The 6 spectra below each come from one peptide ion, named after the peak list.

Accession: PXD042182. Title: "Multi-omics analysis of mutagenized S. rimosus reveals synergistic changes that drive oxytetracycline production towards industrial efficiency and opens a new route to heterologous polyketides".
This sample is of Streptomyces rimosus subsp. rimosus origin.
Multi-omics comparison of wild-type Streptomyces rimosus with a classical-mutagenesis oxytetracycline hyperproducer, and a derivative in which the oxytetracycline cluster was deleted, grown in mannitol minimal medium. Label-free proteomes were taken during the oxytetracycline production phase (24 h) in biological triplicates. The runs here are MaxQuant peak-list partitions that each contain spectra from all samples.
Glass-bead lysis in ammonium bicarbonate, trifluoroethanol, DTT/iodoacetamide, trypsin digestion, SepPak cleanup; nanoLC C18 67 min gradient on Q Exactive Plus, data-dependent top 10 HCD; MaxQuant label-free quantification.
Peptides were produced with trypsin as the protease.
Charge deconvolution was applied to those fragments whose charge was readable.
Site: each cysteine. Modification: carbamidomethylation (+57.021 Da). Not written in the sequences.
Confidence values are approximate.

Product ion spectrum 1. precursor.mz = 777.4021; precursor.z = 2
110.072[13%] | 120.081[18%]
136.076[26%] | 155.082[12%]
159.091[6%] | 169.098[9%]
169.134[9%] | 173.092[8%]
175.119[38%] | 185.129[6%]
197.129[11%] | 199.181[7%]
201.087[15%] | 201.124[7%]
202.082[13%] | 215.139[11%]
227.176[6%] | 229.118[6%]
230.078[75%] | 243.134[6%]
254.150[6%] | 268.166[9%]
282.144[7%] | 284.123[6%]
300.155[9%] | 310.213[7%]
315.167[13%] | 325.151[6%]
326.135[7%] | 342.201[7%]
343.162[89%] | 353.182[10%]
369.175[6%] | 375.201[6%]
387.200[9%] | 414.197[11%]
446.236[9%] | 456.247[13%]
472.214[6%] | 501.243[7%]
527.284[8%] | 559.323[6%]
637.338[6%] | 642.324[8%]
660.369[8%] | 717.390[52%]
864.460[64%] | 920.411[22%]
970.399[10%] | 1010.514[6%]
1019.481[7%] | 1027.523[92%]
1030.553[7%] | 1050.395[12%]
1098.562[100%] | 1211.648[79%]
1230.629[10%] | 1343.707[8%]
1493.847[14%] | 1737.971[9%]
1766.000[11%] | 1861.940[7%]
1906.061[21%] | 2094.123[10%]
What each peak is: [(120.081, "imm(F)"), (136.076, "imm(Y)"), (173.092, "int(AE-CO)"), (175.119, "y1"), (185.129, "int(LA)"), (197.129, "int(TL-H2O)"), (199.181, "int(IL-CO)"), (201.087, "int(AE)"), (201.124, "int(DI-CO)"), (202.082, "a2"), (215.139, "int(TL)"), (227.176, "int(IL)"), (229.118, "int(DI)"), (230.078, "b2"), (315.167, "a3"), (325.151, "b3-H2O"), (326.135, "b3-NH3"), (342.201, "int(DIL)"), (343.162, "b3"), (375.201, "y3"), (446.236, "y4"), (456.247, "b4"), (527.284, "b5"), (559.323, "y5"), (660.369, "y6"), (717.390, "y7"), (864.460, "y8"), (1027.523, "y9"), (1098.562, "y10"), (1211.648, "y11")]
Best candidate: NDILAYFGTLAAER
Match probability: 0.99
Neutral mass: 1552.790 Da

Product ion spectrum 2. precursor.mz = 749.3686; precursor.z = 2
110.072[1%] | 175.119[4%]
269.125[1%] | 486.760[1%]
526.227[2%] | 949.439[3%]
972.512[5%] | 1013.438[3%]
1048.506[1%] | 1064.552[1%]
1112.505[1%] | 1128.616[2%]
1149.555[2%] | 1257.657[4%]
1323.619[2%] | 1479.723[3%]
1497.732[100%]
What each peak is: [(175.119, "y1"), (486.760, "y10++"), (526.227, "b4"), (972.512, "y10"), (1128.616, "y11"), (1257.657, "y12"), (1323.619, "b13"), (1497.732, "parent")]
Best candidate: (-17.03)-QEERPGGLSGLSER
Match probability: 0.90
Organism: Streptomyces rimosus; Neutral mass: 1496.723 Da

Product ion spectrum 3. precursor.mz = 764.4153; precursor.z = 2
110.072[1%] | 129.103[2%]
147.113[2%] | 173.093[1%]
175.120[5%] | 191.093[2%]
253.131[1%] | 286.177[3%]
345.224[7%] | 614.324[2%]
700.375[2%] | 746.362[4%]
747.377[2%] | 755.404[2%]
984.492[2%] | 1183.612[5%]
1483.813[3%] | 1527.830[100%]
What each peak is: [(173.093, "b2"), (175.120, "y1"), (286.177, "b3"), (345.224, "y3"), (614.324, "y6"), (984.492, "y10-NH3"), (1183.612, "b12"), (1527.830, "parent")]
Best candidate: TALLQSSGRPGDVAR
Match probability: 0.90
Organism: Streptomyces rimosus; Neutral mass: 1526.816 Da

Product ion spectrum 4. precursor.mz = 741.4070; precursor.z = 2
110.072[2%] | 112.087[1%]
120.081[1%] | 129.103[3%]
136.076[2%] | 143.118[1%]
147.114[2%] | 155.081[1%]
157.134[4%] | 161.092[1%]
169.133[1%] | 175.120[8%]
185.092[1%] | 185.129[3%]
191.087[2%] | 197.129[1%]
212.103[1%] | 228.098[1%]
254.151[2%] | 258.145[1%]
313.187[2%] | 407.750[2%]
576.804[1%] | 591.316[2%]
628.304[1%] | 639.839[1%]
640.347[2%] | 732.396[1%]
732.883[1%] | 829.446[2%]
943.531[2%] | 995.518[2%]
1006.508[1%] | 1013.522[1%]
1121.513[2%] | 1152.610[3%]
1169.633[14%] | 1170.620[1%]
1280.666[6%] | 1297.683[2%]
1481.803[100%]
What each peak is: [(112.087, "imm(R-NH3)"), (157.134, "a2"), (175.120, "y1"), (185.129, "b2"), (313.187, "b3"), (407.750, "y7++"), (576.804, "y10-NH3++"), (640.347, "y11-H2O++"), (943.531, "y8"), (1152.610, "y10-NH3"), (1169.633, "y10"), (1280.666, "y11-NH3"), (1297.683, "y11"), (1481.803, "parent")]
Best candidate: AIQPEEGLEAIRR
Match probability: 0.90
Organism: Streptomyces rimosus; Neutral mass: 1480.799 Da

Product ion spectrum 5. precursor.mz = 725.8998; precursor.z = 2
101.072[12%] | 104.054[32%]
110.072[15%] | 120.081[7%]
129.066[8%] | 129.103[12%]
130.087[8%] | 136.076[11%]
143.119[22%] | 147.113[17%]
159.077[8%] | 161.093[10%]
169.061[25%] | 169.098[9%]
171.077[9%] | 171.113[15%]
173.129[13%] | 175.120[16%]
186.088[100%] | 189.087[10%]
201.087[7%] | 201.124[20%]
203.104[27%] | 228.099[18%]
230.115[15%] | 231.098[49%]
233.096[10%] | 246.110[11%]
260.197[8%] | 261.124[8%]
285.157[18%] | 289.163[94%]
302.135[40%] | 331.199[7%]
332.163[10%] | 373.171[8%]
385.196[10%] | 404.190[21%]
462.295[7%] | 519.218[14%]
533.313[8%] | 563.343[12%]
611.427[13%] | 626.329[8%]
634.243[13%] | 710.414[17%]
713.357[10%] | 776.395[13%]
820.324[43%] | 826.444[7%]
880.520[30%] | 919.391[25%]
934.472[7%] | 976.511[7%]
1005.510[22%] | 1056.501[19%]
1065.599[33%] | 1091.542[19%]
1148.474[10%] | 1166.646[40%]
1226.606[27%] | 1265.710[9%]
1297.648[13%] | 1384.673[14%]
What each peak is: [(101.072, "imm(Q)"), (120.081, "imm(F)"), (129.103, "y1-H2O"), (130.087, "y1-NH3"), (147.113, "y1"), (169.061, "b2-NH3"), (186.088, "b2"), (260.197, "y2"), (285.157, "b3"), (462.295, "y4"), (563.343, "y5"), (710.414, "y6"), (880.520, "y8"), (1065.599, "y10"), (1166.646, "y11"), (1265.710, "y12")]
Best candidate: GQVTGQGLFTTTLK
Match probability: 0.99
Organism: Streptomyces rimosus; Neutral mass: 1449.785 Da

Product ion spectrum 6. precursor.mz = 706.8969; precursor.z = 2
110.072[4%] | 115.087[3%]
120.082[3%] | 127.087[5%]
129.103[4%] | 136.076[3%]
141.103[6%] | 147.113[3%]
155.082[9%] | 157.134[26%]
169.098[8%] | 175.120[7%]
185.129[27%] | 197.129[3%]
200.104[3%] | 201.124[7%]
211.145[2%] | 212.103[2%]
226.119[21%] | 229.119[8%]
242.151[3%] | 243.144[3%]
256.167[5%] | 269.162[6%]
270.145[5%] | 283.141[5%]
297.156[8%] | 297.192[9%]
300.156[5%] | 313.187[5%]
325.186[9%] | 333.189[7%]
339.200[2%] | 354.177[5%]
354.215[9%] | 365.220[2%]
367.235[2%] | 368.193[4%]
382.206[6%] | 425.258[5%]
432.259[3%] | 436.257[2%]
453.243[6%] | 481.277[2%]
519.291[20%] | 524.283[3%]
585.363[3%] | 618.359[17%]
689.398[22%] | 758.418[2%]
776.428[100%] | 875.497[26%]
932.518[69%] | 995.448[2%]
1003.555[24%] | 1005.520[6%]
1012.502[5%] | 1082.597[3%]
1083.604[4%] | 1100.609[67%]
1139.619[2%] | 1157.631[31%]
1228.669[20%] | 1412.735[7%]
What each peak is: [(127.087, "int(GP-CO)"), (141.103, "int(PA-CO)"), (155.082, "int(GP)"), (157.134, "a2"), (169.098, "int(PA)"), (175.120, "y1"), (185.129, "b2"), (226.119, "int(AGP)"), (242.151, "int(LAG)"), (256.167, "b3"), (283.141, "int(GPAG)"), (297.156, "int(AGPA)"), (313.187, "b4"), (325.186, "int(PAGV)"), (333.189, "y3"), (432.259, "y4"), (481.277, "b6"), (519.291, "y5"), (618.359, "y6"), (689.398, "y7"), (758.418, "y8-H2O"), (776.428, "y8"), (875.497, "y9"), (932.518, "y10"), (1003.555, "y11"), (1082.597, "y12-H2O"), (1100.609, "y12"), (1139.619, "y13-H2O"), (1157.631, "y13"), (1228.669, "y14")]
Best candidate: ALAGPAGVSAVSVSAR
Match probability: 0.99
Organism: Streptomyces rimosus; Neutral mass: 1411.779 Da